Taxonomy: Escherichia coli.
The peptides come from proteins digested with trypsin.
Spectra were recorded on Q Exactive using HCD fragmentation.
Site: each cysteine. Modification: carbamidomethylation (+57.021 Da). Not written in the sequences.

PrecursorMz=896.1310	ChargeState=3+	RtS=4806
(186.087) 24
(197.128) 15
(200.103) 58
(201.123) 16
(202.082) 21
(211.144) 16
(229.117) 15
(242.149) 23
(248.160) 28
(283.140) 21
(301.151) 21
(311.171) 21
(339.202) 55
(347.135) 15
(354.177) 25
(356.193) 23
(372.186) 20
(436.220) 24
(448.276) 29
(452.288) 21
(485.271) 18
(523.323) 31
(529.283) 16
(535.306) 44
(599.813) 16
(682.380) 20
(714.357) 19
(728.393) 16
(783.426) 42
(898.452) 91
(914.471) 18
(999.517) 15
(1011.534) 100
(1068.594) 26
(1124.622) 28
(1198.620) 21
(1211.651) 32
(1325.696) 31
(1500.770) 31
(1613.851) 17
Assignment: AQTAIKDWVNAYNSLIDTFSSLTK
Match confidence: confident, 99%
Also possible: none
Modifications: none
Elemental formula: C121H188N30O39
Precursor mass error: +2.3 ppm
Explained intensity: 67%
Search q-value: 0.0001
Protein: Flagellar hook-associated protein 2 (fliD, P58297)
Position in protein: 268-291
Peak annotations: 186.087 (internal NA); 200.103 (b2); 201.123 (internal SL); 202.082 (internal NS); 229.117 (internal ID); 248.160 (y2); 283.140 (b3-H2O); 301.151 (b3); 354.177 (b4-H2O); 372.186 (b4); 448.276 (y4); 485.271 (b5); 535.306 (y5); 599.813 (b11++); 682.380 (y6); 728.393 (b7); 783.426 (y7); 898.452 (y8); 914.471 (b8); 1011.534 (y9); 1124.622 (y10); 1198.620 (b11); 1211.651 (y11); 1325.696 (y12)